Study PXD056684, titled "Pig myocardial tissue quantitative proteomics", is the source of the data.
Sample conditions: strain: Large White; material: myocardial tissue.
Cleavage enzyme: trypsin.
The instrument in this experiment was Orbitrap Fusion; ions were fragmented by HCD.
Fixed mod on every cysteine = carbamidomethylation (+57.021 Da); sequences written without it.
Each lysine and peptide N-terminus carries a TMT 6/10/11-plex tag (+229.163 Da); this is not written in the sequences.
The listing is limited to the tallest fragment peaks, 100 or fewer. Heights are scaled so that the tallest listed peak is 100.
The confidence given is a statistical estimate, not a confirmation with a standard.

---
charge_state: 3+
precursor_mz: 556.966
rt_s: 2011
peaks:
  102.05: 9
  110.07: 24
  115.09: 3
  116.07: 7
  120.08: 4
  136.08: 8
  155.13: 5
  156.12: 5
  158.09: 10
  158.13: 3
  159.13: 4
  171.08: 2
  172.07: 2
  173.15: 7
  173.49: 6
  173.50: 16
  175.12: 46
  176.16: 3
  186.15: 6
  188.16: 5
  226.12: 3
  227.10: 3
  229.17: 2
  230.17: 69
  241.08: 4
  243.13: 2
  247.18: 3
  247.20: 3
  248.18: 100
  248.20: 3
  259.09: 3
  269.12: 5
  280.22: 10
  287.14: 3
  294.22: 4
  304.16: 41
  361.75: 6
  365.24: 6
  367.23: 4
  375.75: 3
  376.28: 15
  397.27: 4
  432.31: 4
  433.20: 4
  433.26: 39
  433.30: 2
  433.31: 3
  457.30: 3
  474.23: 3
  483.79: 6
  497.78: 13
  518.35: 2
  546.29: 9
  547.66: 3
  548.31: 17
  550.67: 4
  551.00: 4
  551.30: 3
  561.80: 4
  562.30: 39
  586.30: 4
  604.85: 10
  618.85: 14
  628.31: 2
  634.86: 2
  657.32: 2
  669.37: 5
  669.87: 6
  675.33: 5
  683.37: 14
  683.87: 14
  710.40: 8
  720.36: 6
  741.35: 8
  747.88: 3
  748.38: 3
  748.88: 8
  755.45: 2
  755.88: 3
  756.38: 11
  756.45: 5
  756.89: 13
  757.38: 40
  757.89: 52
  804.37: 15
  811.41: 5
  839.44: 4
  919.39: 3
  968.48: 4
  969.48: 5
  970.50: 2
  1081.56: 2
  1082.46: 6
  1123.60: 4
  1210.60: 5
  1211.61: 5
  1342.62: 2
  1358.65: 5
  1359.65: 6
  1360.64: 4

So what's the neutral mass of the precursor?
(m/z − 1.00728) × 3 = 1667.876 Da.

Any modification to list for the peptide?
The answer is no.

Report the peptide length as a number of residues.
9 residues in total.

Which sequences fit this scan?
KYDEELEER (99%)

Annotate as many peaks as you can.
imm(E) at 102.05, imm(Y) at 136.08, y1-NH3 at 158.09, y1 at 175.12, cleaved tag at 230.17, y2-NH3 at 287.14, b1++ at 294.22, y2 at 304.16, b2++ at 375.75, y3 at 433.20, b3++ at 433.26, b4++ at 497.78, y4 at 546.29, parent-NH3+++ at 551.30, b5++ at 562.30, b6++ at 618.85, y5-H2O at 657.32, y5 at 675.33, b7++ at 683.37, b7++ isotope at 683.87, y6 at 804.37, y7 at 919.39, y8 at 1082.46, b5 at 1123.60

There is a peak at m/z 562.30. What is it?
For m/z 562.30, the assignment is b5++: the first 5 residues (KYDEE), charge 2+.

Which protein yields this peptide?
Transgelin (TAGLN, A0A8D0K2G7), residues 59 to 67; the same sequence is also encoded elsewhere (other genes: 3).

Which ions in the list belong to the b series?
b1, b2, b3, b4, b5, b6 and b7.

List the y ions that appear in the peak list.
y1, y2, y3, y4, y5, y6, y7 and y8.